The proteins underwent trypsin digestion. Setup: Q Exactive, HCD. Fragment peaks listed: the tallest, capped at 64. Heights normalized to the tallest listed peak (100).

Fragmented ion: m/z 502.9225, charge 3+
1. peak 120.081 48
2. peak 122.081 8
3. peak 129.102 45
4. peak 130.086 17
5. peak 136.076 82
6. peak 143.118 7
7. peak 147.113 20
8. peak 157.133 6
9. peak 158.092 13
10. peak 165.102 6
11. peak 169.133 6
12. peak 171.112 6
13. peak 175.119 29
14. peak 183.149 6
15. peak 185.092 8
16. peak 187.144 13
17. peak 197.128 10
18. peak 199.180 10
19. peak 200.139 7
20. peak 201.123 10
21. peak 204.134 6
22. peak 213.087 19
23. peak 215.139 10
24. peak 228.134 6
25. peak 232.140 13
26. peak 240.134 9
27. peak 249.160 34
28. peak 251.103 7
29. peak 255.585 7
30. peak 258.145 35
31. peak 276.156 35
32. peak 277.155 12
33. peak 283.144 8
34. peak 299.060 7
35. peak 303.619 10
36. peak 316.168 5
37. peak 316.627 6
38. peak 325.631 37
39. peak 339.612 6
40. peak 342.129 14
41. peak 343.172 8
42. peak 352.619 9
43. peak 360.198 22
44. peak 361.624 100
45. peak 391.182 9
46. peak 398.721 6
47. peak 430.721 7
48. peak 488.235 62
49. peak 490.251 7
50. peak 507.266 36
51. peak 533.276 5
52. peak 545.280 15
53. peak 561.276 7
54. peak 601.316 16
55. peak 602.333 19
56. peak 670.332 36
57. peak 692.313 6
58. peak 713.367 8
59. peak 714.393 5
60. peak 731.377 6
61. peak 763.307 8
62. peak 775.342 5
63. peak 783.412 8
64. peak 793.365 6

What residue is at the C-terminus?
Lysine, K.

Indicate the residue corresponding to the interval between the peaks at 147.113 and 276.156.
Gap of 129.043 observed, consistent with residue mass 129.043 for glutamate (E).

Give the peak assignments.
mz,ion
147.113,y1
276.156,y2
391.182,y3
488.235,y4
601.316,y5
714.393,y6
200.139,b2
545.280,b5
692.313,b6
793.365,b7
129.102,y1-H2O
130.086,y1-NH3
258.145,y2-H2O
775.342,b7-H2O
342.129,int(PDE)

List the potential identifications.
KADMVM(+15.99)TLIPDEK
Certainty: 0.85
Alternative assignments: KADM(+15.99)VMTLIPDEK, 0.15
The doubt is over which residue is modified.